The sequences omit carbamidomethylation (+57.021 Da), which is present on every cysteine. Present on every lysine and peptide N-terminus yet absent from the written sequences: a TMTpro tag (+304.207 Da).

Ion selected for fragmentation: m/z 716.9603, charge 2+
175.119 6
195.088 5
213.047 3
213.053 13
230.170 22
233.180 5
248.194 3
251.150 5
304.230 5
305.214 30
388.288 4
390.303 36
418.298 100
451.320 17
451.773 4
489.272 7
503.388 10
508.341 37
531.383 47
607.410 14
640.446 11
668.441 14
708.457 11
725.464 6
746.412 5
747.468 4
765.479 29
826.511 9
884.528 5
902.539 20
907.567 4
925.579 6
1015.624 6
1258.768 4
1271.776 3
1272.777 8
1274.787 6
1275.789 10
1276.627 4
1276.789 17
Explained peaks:
195.088,internal HG
251.150,internal IH
305.214,cleaved tag
390.303,a1
418.298,b1
451.320,y1
451.773,y6^2+
503.388,a2
508.341,y2
531.383,b2
607.410,y3
640.446,a3
668.441,b3
708.457,y4
725.464,b4
747.468,y5-18
765.479,y5
826.511,b5
884.528,y6-18
902.539,y6
907.567,b6-18
925.579,b6
1015.624,y7
Best hit: LIHGTVGK
P(correct): 0.99
Precursor error: +0.1 ppm
Intensity explained: 77%
Bonds covered: 7 of 7
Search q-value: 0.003
Observed mass: 1431.906 Da
Order not shown by the fragments: none

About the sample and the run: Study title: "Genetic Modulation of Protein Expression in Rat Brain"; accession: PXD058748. The material is from Rattus norvegicus. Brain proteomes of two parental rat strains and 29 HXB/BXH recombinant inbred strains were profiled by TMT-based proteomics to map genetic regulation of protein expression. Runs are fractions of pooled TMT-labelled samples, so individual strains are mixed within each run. Experimental condition: material: whole brain. The peptides result from digestion with trypsin. The spectra come from Orbitrap Fusion, and fragmentation was by HCD.